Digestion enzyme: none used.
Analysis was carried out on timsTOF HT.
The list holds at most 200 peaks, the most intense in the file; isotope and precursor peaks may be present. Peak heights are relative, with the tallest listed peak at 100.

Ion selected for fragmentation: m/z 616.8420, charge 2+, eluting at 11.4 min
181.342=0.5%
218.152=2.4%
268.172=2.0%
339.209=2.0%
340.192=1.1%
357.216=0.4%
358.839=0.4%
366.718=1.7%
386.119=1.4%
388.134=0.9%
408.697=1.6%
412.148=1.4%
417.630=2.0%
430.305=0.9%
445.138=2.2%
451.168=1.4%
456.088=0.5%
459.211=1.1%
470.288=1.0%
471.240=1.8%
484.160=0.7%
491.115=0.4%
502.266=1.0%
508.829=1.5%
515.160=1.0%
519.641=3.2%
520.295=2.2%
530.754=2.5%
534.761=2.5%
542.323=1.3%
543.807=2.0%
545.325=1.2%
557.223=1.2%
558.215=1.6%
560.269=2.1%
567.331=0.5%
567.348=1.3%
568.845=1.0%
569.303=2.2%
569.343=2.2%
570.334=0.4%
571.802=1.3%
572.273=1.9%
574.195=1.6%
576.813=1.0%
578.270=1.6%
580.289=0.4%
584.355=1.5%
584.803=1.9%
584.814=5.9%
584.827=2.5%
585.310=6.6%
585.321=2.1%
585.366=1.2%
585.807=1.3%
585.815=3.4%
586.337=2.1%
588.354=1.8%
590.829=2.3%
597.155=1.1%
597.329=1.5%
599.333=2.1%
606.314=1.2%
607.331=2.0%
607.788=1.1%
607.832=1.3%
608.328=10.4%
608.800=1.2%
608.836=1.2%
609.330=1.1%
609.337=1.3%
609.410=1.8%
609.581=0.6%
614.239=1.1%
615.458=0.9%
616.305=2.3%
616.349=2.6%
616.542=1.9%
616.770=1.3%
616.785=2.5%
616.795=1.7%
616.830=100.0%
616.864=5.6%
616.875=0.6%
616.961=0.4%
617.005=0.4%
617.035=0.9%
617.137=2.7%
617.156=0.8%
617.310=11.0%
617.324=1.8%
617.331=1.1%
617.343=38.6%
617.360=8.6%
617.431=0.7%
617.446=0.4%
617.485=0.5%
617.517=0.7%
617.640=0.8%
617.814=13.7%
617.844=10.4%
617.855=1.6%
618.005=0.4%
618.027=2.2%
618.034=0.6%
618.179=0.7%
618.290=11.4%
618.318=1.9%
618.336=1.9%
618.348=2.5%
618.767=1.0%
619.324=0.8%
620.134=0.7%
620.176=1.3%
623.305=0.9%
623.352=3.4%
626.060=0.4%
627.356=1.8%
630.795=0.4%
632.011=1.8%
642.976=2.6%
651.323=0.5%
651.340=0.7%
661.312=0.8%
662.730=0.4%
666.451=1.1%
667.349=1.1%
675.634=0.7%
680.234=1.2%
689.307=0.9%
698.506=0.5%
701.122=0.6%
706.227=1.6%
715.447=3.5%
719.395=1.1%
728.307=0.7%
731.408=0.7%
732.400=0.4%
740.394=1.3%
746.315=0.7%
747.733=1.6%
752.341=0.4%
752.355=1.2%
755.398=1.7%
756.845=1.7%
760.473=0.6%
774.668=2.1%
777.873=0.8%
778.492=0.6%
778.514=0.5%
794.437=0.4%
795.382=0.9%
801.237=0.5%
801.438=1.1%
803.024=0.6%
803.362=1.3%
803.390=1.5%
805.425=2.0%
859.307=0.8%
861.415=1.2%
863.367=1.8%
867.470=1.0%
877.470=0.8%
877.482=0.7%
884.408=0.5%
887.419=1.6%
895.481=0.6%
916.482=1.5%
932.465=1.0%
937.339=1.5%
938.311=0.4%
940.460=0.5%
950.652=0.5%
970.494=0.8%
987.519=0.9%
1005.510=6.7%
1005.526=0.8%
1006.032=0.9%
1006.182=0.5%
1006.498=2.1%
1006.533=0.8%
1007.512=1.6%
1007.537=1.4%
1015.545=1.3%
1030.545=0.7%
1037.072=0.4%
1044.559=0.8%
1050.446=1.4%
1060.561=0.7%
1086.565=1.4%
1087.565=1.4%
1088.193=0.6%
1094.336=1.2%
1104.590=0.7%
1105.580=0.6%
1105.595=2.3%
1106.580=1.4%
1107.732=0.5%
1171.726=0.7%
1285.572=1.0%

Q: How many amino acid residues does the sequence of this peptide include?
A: A total of 11 residues.

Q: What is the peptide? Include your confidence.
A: KVETTEDLVAK (prob. 98%)

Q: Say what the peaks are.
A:
218.15: y2
339.21: b3-H2O
340.19: b3-NH3
357.22: b3
430.31: y4
545.33: y5
608.33: precursor-NH3(2+)
803.39: b7
916.48: b8
987.52: y9-H2O
1005.51: y9
1015.55: b9
1086.57: b10
1087.57: y10-NH3
1104.59: y10

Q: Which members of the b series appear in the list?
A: b3, b7, b8, b9 and b10.